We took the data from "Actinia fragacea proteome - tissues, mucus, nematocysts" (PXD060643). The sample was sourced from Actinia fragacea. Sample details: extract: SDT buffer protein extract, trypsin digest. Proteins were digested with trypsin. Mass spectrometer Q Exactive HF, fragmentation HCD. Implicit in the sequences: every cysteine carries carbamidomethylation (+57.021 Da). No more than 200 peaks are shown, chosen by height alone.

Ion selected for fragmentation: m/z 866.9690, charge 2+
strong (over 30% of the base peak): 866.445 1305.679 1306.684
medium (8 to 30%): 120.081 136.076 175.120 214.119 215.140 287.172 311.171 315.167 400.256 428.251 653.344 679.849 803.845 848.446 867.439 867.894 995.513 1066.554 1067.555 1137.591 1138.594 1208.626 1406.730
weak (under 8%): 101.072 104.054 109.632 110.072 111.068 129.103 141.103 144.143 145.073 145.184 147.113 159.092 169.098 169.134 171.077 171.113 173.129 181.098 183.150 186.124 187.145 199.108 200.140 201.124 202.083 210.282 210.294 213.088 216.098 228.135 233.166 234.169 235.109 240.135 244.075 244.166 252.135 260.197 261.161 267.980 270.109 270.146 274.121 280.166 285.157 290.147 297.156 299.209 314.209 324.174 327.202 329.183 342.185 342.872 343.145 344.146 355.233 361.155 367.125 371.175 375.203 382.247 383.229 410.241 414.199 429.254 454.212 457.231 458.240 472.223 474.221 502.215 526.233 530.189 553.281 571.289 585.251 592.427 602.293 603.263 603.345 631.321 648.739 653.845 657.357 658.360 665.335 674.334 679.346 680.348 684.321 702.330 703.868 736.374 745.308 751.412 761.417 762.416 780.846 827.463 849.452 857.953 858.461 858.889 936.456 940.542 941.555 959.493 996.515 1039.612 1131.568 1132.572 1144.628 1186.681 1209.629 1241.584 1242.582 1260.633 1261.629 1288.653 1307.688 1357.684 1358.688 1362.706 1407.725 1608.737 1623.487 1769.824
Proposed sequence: GGVLTPAAAFSGTSLIDR
Confidence: high, 99%
PTMs: none
Chemical formula: C76H125N21O25
Theoretical neutral mass: 1731.9155 Da
Error: +4.6 ppm
From protein: Saccharopine dehydrogenase-like oxidoreductase (LOC116292468, A0A6P8HSK2)
Neutral mass: 1731.923 Da
Residues the ladder does not order: G1-V3, G12-T13, S14-I16
Fragment matches: 120.081 = immonium F, 141.103 = internal-PA-CO, 169.098 = internal-PA, 171.113 = internal-TP-CO, 173.129 = internal-SL-CO, 175.120 = y1, 181.098 = internal-TP-H2O, 186.124 = a3, 187.145 = internal-LT-CO, 199.108 = internal-TP, 201.124 = internal-SL, 214.119 = b3, 215.140 = internal-LT, 235.109 = internal-FS, 240.135 = internal-PAA, 252.135 = internal-TPA-H2O, 270.146 = internal-TPA, 290.147 = y2, 299.209 = a4, 311.171 = internal-PAAA, 314.209 = internal-VLT, 327.202 = b4, 383.229 = internal-LTPA, 400.256 = a5, 410.241 = b5-H2O, 428.251 = b5, 429.254 = b5 M+1, 458.240 = internal-PAAAF, 603.345 = y5, 653.344 = y13++, 653.845 = y13++ M+1, 703.868 = y14++, 751.412 = y15-H2O++, 761.417 = y7, 762.416 = y7 M+1, 848.446 = y8, 849.452 = y8 M+1, 857.953 = p-H2O++, 858.461 = p-NH3++, 995.513 = y9, 996.515 = y9 M+1, 1066.554 = y10, 1067.555 = y10 M+1, 1137.591 = y11, 1138.594 = y11 M+1, 1208.626 = y12, 1209.629 = y12 M+1, 1288.653 = y13-NH3, 1305.679 = y13, 1306.684 = y13 M+1, 1307.688 = y13 M+2, 1406.730 = y14, 1407.725 = y14 M+1